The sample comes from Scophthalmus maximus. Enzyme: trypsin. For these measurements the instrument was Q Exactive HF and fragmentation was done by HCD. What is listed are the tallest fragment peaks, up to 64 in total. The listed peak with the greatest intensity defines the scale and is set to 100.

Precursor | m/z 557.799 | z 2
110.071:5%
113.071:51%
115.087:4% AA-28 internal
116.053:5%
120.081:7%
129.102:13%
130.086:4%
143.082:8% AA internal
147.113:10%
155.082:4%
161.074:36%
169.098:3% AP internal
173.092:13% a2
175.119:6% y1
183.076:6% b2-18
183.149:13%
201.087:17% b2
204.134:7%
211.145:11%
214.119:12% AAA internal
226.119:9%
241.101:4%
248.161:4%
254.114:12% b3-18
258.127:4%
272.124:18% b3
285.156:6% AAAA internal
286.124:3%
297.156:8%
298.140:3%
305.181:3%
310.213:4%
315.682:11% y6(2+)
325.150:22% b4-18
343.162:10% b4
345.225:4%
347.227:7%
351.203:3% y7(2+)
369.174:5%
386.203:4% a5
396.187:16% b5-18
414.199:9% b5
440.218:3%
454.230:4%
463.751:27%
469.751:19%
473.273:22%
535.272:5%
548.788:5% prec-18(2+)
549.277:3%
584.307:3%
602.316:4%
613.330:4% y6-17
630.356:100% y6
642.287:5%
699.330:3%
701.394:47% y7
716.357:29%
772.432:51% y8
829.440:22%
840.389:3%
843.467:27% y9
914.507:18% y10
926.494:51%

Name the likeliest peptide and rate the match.
#1 EAAAAAPSLSAR, near certain